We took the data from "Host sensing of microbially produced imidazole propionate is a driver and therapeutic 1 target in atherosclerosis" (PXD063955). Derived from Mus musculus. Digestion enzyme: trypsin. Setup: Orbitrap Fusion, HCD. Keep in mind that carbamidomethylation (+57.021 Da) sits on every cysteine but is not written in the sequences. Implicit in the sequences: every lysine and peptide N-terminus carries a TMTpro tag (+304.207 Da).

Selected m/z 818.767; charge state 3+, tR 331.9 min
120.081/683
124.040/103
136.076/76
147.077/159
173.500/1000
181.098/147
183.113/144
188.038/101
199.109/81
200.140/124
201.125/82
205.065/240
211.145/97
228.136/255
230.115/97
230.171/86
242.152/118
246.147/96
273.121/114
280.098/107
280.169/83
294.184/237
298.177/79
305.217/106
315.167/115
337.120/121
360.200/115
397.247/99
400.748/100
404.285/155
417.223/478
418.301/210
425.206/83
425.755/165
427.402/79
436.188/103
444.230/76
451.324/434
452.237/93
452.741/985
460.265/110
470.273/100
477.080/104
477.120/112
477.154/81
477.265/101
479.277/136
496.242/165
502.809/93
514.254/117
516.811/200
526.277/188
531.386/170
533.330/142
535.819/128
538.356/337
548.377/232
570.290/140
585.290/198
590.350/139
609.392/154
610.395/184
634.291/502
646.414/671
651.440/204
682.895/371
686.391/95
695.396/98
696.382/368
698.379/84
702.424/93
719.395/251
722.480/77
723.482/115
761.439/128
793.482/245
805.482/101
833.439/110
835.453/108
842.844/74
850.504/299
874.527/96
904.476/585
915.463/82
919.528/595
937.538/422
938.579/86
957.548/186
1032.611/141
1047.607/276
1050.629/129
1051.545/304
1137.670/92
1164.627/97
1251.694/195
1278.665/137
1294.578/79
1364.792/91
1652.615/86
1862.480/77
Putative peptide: LLDFGSLSNLQVTQPTVGM[+15.9949]N [0.99]
Mods: oxidation on M19
Elemental formula: C101[13C]7H177N25[15N]2O35S
Calculated monoisotopic mass: 2453.2797 Da
Share of listed intensity explained: 28%
Backbone bonds with an ion: 13 of 19
Protein match: Small ribosomal subunit protein eS17 (Rps17, P63276)
Residues: 108-127
Precursor neutral mass: 2453.279 Da
Peptide ends: one end was not made by the enzyme
Stretches of unproven order: S8-N9, Q11-Q14, P15-T16, M19-N20
Annotation: immonium F 120.081, y3-CH4SO 273.121, y2 280.098, internal-PTV-H2O 280.169, internal-PTV 298.177, intact tag 305.217, internal-LSN 315.167, y3 337.120, b1 418.301, y4 436.188, b2 531.386, y6-CH4SO 570.290, y6 634.291, b3 646.414, b4 793.482, b5 850.504, b6-H2O 919.528, b6 937.538, b7-H2O 1032.611, b7 1050.629, b9 1251.694, b10 1364.792